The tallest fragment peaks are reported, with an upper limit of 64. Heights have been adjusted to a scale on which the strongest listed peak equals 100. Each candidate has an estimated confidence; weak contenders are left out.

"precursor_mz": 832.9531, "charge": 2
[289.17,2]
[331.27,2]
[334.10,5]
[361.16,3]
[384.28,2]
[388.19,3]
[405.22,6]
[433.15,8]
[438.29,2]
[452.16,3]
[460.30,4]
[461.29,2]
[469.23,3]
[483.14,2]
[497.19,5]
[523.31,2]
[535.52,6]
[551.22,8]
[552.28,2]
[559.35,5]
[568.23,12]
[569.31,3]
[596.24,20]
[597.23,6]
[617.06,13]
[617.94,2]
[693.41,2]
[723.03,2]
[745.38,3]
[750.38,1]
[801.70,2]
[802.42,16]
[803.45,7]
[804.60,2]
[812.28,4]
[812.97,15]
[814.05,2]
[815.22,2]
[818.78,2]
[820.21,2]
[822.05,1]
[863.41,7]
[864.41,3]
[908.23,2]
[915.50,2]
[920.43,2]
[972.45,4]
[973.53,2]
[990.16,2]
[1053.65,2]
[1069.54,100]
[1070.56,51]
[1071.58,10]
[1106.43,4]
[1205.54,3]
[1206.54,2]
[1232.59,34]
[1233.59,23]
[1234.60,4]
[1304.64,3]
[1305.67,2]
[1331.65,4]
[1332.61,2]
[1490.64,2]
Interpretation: YGLVYPGIGWVVWR - 99%
Precursor error: +2.5 ppm | Cleavages seen: 9 of 13 | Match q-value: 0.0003 | Measured neutral mass: 1663.892 Da
What each peak is: 1069.54 = y9, 1070.56 = y9 iso1, 1232.59 = y10, 1233.59 = y10 iso1, 596.24 = b5, 802.42 = y6, 617.06 = y10^2, 568.23 = a5, 433.15 = b4, 803.45 = y6 iso1, 863.41 = b8, 405.22 = a4, 597.23 = b5 iso1, 559.35 = y4, 334.10 = b3, 972.45 = y8, 1331.65 = y11, 460.30 = y3, 1106.43 = b10, 361.16 = y2, 745.38 = y5, 1205.54 = b11, 864.41 = b8 iso1, 1304.64 = b12, 1332.61 = y11 iso1, 1305.67 = b12 iso1, 1206.54 = b11 iso1, 920.43 = b9, 973.53 = y8 iso1

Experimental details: The specimen is from Lathyrus oleraceus. Sample conditions: strain: k-3358 (low responsive); material: root; treatment: non-inoculated control; time: 4 weeks growth; medium: non-sterile soil. Proteolysis was carried out with trypsin. Instrument used: LTQ Orbitrap. Fragmentation used: CID. Fragment tolerance: 0.5 m/z.